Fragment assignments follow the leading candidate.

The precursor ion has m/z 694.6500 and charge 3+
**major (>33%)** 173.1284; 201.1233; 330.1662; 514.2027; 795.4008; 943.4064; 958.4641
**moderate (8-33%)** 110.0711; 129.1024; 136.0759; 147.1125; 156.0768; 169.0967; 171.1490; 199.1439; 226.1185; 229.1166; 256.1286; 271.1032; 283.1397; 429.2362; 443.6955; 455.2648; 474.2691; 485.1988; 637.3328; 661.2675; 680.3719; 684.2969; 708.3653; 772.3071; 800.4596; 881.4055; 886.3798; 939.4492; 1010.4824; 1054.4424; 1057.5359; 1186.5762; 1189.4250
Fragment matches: 156.0768 y1 +H; 271.1032 y2 +D; 514.2027 y4 +GW; 661.2675 y5 +F; 886.3798 y7 +PQ; 443.6955 y7^2+; 943.4064 y8 +G; 455.2648 b5; 680.3719 b8 +PGA; 939.4492 b11 +GSD; 1010.4824 b12 +A; 772.3071 y6-NH3; 1054.4424 y9-NH3; 226.1185 internal PGA; 256.1286 internal PAS; 283.1397 internal QGP; 485.1988 internal PGAGSD; 110.0711 imm(H)
Sequence: KAPASPGAGSDAQGPQFGWDH picked at isotope +1, probability 45% or KAPASPGAGSDAQ[Deamidated]GPQFGWDH, probability 40%
Protein's organism: Homo sapiens
Precursor neutral mass: 2080.928 Da (M+1 peak)

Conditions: The sample material stems from Homo sapiens. The peptide ions were fragmented by HCD.